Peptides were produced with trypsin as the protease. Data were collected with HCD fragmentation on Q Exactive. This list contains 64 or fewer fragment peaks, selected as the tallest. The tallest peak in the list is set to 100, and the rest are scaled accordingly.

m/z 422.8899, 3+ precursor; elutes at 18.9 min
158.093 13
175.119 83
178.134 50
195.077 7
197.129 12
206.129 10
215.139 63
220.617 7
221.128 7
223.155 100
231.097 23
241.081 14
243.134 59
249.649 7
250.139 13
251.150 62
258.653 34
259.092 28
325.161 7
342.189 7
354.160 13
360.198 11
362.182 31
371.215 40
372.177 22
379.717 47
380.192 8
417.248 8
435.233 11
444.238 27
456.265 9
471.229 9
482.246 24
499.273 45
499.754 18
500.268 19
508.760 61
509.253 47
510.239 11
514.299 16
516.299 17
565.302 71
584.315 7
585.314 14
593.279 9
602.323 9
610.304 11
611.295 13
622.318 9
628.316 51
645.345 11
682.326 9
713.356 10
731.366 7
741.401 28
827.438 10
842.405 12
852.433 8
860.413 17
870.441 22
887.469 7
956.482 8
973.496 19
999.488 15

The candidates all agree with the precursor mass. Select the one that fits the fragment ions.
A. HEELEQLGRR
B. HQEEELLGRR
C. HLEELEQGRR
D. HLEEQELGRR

Answer: C
b and y ion matches: 3 for A, 2 for B, 12 for C and 8 for D.

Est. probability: 99%
Fragment matches:
y1-NH3: 158.093
y1: 175.119
internal LE-CO: 215.139
a2: 223.155
internal EE-CO: 231.097
internal EE-H2O: 241.081
internal LE: 243.134
y4-NH3 2+: 250.139
b2: 251.150
y4 2+: 258.653
internal EE: 259.092
internal QGR: 342.189
b3-H2O: 362.182
y3-NH3: 371.215
internal LEE: 372.177
y6 2+: 379.717
b3: 380.192
y7-H2O 2+: 435.233
y7 2+: 444.238
internal EQGR: 471.229
y4-NH3: 499.273
y8-H2O 2+: 499.754
y8 2+: 508.760
y4: 516.299
y9 2+: 565.302
b5: 622.318
y5-NH3: 628.316
y5: 645.345
y6-NH3: 741.401
y7-NH3: 870.441
y7: 887.469
y8-NH3: 999.488